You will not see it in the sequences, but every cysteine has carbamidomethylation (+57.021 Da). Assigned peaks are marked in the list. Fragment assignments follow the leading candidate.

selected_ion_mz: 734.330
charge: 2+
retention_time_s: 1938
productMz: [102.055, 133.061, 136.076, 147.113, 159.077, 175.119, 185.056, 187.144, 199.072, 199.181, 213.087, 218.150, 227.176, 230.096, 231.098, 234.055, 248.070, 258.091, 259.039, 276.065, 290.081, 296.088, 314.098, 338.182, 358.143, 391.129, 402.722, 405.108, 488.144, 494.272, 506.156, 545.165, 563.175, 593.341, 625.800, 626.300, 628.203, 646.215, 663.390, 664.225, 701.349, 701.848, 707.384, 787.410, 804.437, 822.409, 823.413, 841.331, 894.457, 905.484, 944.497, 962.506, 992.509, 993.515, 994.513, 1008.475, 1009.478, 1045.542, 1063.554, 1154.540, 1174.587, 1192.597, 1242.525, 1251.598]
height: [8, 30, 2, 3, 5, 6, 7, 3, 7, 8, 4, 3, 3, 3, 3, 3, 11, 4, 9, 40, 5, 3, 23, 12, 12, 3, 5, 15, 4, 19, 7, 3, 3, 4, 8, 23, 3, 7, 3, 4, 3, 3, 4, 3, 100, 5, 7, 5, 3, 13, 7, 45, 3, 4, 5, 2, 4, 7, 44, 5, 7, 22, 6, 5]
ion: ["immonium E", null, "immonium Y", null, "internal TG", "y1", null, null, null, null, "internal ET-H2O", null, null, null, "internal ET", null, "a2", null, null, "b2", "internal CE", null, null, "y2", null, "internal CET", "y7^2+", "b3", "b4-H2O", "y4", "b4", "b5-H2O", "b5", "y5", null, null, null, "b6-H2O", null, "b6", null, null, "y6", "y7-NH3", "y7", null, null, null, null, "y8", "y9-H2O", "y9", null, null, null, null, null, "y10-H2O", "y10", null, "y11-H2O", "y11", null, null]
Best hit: DCETGTPNVGVYR [99%]
Modifications: only the fixed ones
Chemical formula: C60H94N18O23S
From protein: Uncharacterized protein sll0936 (sll0936, P72861)
Species: Synechocystis sp.
Neutral mass: 1466.645 Da
Order not shown by the fragments: D1-C2, G10-V11

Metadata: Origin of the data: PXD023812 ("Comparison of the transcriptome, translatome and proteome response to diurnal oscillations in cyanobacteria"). The biological material was derived from Synechocystis sp. PCC 6803 substr. GT-I. Digestion: trypsin. Instrument and fragmentation method: Q Exactive HF, HCD.